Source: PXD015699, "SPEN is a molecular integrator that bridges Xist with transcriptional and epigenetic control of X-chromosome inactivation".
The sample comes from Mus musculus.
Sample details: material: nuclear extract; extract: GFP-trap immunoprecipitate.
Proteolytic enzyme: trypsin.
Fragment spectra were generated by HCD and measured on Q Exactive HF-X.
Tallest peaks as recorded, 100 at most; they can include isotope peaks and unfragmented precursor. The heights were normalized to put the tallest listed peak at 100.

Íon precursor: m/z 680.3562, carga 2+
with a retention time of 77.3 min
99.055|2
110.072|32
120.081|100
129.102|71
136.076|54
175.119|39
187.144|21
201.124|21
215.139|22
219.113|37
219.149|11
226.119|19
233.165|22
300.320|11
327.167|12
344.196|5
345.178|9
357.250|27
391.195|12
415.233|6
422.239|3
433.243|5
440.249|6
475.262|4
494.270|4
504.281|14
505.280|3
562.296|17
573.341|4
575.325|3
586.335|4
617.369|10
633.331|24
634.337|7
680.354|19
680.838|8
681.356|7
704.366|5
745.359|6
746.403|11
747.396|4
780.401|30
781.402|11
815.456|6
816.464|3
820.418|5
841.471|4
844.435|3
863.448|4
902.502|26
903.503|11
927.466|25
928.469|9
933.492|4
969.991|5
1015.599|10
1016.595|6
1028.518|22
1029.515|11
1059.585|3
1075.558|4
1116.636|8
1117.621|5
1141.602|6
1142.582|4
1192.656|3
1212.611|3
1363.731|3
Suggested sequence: FALTFFASATQR
Certainty: very strong, 99%
Other possibilities: n/a
Formula: C64H94N16O17
Cleavages seen: 8 of 11
Protein: Helicase-like transcription factor (Hltf, Q6PCN7)
Taxon: Mus musculus
Observed mass: 1358.698 Da
Peak assignments: y(1) 175.119 | y(4) 475.262 | y(5) 562.296 | y(6) 633.331 | y(7) 780.401 | y(8) 927.466 | y(9) 1028.518 | y(10) 1141.602 | b(2) 219.113 | b(4) 433.243 | b(4)-H2O 415.233 | precursor²⁺ 680.354 | imm(F) 120.081 | y(6) isotope 634.337 | y(7) isotope 781.402 | y(8) isotope 928.469 | y(9) isotope 1029.515